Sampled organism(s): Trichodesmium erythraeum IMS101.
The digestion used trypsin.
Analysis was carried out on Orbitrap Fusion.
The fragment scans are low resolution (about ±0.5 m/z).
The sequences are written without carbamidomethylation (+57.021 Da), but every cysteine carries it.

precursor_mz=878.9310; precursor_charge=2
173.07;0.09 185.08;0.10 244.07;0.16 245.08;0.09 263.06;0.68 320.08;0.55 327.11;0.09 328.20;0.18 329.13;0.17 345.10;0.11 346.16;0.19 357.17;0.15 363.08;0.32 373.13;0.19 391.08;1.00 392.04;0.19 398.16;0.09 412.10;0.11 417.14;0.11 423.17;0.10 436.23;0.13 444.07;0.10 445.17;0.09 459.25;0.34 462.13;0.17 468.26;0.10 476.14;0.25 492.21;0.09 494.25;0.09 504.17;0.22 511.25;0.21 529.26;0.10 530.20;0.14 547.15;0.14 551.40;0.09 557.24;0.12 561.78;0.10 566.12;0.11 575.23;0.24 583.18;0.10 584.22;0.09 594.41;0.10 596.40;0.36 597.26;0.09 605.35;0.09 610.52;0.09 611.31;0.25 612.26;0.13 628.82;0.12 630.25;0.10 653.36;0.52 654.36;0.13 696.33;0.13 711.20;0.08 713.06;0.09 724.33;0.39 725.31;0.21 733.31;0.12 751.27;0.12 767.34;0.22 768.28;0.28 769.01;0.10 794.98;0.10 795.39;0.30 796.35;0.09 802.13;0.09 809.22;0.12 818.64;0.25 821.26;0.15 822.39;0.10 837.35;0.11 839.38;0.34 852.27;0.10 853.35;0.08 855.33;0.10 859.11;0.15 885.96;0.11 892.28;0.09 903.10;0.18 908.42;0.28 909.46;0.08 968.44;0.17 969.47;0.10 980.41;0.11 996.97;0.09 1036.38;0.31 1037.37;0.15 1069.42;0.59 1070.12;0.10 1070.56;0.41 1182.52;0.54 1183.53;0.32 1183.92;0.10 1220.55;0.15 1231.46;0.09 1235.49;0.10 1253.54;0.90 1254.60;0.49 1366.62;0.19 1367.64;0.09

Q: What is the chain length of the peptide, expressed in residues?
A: 17 residues long.

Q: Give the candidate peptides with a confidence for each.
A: M(ox)DGAIAITEADGHIQAK
P(correct): 0.99

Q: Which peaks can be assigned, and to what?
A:
346.16 → y3
459.25 → y4
596.40 → y5
653.36 → y6
768.28 → y7
839.38 → y8
968.44 → y9
1069.42 → y10
1182.52 → y11
1253.54 → y12
1366.62 → y13
263.06 → b2
320.08 → b3
391.08 → b4
504.17 → b5
575.23 → b6
328.20 → y3-H2O
373.13 → b4-H2O
557.24 → b6-H2O
363.08 → a4
476.14 → a5
547.15 → a6
392.04 → b4 iso1
597.26 → y5 iso1
654.36 → y6 iso1
969.47 → y9 iso1
1183.53 → y11 iso1
1254.60 → y12 iso1
1367.64 → y13 iso1

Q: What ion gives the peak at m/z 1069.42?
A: m/z 1069.42 is y10: the last 10 residues (TEADGHIQAK), charge 1+.

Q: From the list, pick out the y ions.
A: y3, y4, y5, y6, y7, y8, y9, y10, y11, y12 and y13.

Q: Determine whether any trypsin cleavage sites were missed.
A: Zero.

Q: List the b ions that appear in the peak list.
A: b2, b3, b4, b5 and b6.